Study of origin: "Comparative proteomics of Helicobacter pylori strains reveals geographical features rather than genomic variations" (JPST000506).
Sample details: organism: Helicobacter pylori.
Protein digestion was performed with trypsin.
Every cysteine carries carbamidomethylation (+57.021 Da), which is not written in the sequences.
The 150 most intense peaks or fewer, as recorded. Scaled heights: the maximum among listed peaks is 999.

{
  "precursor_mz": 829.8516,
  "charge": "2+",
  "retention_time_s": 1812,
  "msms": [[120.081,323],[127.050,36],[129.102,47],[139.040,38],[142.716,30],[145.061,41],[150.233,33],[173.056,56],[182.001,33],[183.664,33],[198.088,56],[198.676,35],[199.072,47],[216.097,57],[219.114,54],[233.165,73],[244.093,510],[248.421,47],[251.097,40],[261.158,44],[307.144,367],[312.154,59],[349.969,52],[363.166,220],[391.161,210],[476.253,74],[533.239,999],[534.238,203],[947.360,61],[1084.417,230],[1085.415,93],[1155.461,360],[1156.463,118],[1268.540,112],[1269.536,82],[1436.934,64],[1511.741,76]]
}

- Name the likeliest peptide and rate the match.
  N(+0.98)GAFLACNNYPECK
Probability correct: 98%
Lower-ranked matches: none in contention

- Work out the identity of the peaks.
  y(4): 533.239
b(3): 244.093
y(2): 307.144
y(9): 1155.461
immonium F: 120.081
y(8): 1084.417
a(4): 363.166
b(4): 391.161
y(4) iso1: 534.238
y(9) iso1: 1156.463
y(10): 1268.540
y(8) iso1: 1085.415
y(10) iso1: 1269.536
internal FL-CO: 233.165
a(3): 216.097
b(2): 173.056
internal AF: 219.114
y(1)-H2O: 129.102
internal FL: 261.158
a(2): 145.061

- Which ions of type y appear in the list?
  y2, y4, y8, y9 and y10.

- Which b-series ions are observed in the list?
  b2, b3 and b4.

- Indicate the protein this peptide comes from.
  DNA topoisomerase 1 (topA, P55991, Helicobacter pylori), residues 630 to 643.